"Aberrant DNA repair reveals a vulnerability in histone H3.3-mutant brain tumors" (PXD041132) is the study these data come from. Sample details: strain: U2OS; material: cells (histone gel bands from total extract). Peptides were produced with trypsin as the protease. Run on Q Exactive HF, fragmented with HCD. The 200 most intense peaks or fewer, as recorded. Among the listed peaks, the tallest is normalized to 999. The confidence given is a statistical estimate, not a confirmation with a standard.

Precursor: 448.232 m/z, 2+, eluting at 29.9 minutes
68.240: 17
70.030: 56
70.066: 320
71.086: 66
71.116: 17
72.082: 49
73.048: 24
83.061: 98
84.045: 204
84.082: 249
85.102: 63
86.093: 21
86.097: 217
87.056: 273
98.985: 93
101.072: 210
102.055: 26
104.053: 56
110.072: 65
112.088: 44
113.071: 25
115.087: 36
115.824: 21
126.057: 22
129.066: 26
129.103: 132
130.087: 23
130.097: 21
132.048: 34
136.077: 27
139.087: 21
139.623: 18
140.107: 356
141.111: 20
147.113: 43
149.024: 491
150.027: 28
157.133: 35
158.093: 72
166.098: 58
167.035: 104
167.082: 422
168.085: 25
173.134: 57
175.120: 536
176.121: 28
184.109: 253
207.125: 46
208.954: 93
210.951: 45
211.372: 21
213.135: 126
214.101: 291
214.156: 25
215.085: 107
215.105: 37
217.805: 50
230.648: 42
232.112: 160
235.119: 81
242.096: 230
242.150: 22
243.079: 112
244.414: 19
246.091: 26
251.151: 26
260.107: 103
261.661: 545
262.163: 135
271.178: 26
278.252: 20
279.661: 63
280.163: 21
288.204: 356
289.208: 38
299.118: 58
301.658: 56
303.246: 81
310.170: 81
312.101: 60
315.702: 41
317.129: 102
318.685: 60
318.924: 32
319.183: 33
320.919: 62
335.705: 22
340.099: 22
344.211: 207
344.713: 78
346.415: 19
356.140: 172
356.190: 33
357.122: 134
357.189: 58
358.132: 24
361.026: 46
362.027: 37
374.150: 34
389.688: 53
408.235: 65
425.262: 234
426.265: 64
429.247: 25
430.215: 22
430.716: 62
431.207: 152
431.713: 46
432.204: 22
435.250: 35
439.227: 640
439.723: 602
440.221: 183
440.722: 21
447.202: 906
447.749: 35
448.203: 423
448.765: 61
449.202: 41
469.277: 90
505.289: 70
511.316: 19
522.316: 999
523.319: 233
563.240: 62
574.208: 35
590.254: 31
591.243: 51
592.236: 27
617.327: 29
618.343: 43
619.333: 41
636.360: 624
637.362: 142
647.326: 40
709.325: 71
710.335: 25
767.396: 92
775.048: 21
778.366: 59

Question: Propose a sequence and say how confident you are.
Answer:
1. QMNPHIR, probability 0.99

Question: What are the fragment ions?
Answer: 175.120 [y1], 288.204 [y2], 425.262 [y3], 522.316 [y4], 261.661 [y4 2+], 636.360 [y5], 318.685 [y5 2+], 767.396 [y6], 260.107 [b2], 374.150 [b3], 158.093 [y1-NH3], 271.178 [y2-NH3], 408.235 [y3-NH3], 505.289 [y4-NH3], 619.333 [y5-NH3], 310.170 [y5-NH3 2+], 242.096 [b2-H2O], 243.079 [b2-NH3], 356.140 [b3-H2O], 357.122 [b3-NH3], 590.254 [b5-H2O], 101.072 [a1], 232.112 [a2], 439.227 [parent-H2O 2+], 439.723 [parent-NH3 2+], 207.125 [internal PH-CO], 235.119 [internal PH], 246.091 [internal MN], 251.151 [internal HI], 70.066 [Imm-P], 84.045 [Imm-Q-NH3], 86.097 [Imm-L/I], 87.056 [Imm-N], 104.053 [Imm-M], 110.072 [Imm-H], 112.088 [Imm-R-NH3], 176.121 [y1 13C], 262.163 [y4 2+ 13C], 289.208 [y2 13C], 319.183 [y5 2+ 13C], 426.265 [y3 13C], 440.221 [parent-NH3 2+ 13C], 440.722 [parent-NH3 2+ 13C2], 523.319 [y4 13C], 637.362 [y5 13C]

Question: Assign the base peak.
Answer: For m/z 522.316, the assignment is y4: the last 4 residues (PHIR), charge 1+.

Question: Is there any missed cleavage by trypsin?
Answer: No.

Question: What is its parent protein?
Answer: Ubiquitin-like modifier-activating enzyme 1 (UBA1, P22314), residues 538 to 544.

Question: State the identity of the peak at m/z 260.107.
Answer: Peak m/z 260.107 -> b2: the first 2 residues (QM), charge 1+.